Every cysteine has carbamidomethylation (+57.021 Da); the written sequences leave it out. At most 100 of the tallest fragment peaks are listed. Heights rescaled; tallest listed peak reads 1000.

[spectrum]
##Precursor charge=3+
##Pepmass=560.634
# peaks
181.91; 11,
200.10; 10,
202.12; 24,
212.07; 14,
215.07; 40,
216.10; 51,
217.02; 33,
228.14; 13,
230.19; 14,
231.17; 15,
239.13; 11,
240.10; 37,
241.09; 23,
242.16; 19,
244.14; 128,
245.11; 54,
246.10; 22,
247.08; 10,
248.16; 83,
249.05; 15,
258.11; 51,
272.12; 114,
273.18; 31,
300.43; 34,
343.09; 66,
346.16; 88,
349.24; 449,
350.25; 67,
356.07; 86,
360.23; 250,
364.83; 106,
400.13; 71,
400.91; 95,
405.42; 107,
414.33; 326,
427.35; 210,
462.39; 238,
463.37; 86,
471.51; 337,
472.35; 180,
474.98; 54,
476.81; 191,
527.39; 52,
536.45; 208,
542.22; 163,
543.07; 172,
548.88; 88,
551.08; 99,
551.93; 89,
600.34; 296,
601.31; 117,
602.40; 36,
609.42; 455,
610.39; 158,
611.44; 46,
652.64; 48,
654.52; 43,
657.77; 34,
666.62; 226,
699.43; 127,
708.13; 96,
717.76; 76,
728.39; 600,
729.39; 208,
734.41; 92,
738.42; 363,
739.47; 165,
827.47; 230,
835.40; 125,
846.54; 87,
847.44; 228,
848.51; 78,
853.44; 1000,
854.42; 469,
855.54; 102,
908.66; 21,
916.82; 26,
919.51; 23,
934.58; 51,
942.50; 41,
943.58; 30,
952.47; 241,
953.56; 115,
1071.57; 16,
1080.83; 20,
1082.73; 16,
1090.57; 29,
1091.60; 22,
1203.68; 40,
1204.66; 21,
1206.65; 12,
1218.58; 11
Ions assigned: y2 +TK 248.16 | y3 +T 349.24 | y4 +L 462.39 | y5 +F 609.42 | y6 +E 738.42 | y7 +D 853.44 | y7^2 427.35 | y8 +V 952.47 | y8^2 476.81 | b5 600.34 | b6 +Q 728.39 | b6^2 364.83 | b7 +V 827.47 | b7^2 414.33 | b8 +D 942.50 | b9 +E 1071.57 | b9^2 536.45 | b10 +F 1218.58 | b11^2 +L 666.62 | y7-H2O 835.40 | b2-NH3 240.10 | b7-H2O^2 405.42 | b9-H2O^2 527.39 | y3 M+1 350.25 | y4 M+1 463.37 | b5 M+1 601.31 | y5 M+1 610.39 | b6 M+1 729.39 | y6 M+1 739.47 | y7 M+1 854.42 | b8 M+1 943.58 | y8 M+1 953.56
Candidates:
1. KQTLEQVDEFLTTK (confidence 0.99)
Matched intensity: 64%
Backbone bonds with an ion: 8 of 13
Precursor neutral mass: 1678.880 Da
Residues whose order the peaks leave open: K1-E5, T13-K14

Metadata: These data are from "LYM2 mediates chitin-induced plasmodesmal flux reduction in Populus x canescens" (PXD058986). The sample comes from Populus tremula x Populus alba. Sample conditions: strain: INRA 717-1B4; material: leaf; extract: chitin bead affinity pull-down, SDS-PAGE gel slice in-gel tryptic digest. Digestion protease: trypsin. The data come from LTQ Orbitrap Velos. Low-resolution MS/MS; allow 0.5 m/z on fragment masses.